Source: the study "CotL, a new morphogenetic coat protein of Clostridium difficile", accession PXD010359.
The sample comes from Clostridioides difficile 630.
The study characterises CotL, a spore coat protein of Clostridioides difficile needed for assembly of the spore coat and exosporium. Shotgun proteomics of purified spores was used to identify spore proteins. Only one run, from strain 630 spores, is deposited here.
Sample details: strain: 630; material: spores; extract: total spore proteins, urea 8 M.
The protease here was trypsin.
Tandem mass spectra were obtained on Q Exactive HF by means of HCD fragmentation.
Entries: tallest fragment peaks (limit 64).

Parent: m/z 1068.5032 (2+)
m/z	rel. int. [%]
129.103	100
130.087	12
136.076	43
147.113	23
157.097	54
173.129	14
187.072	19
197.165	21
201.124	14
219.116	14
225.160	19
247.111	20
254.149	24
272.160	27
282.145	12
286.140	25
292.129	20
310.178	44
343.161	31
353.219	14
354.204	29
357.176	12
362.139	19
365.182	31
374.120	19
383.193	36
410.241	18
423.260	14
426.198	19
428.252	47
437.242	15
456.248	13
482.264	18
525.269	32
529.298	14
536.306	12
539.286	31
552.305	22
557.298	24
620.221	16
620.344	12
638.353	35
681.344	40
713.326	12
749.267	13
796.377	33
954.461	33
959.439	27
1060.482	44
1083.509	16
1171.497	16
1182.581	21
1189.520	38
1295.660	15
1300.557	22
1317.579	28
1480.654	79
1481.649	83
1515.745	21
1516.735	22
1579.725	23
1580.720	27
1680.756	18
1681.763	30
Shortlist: {"GVEGLTVYQETYDEEIYK": "99%"}
Chemical formula: C96H142N20O35; Calculated monoisotopic mass: 2134.9946 Da; Share of listed intensity explained: 69%; Backbone bonds with an ion: 16 of 17; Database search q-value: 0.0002
Fragment annotation: a2 = 129.10, y1-NH3 = 130.09, imm(Y) = 136.08, y1 = 147.11, b2 = 157.10, int. TV-CO = 173.13, int. EG = 187.07, int. TV = 201.12, int. GLT-H2O = 254.15, int. GLT = 272.16, b3 = 286.14, int. YQ = 292.13, y2 = 310.18, b4 = 343.16, int. DEE = 374.12, y3 = 423.26, a5 = 428.25, b5 = 456.25, a6 = 529.30, b6-H2O = 539.29, y4 = 552.31, b6 = 557.30, b7-H2O = 638.35, y5 = 681.34, y6 = 796.38, y7 = 959.44, y8 = 1060.48, y9-H2O = 1171.50, y9 = 1189.52, y10-NH3 = 1300.56, y10 = 1317.58, y11 = 1480.65, y11 13C = 1481.65, y12 = 1579.73, y12 13C = 1580.72, y13 = 1680.76, y13 13C = 1681.76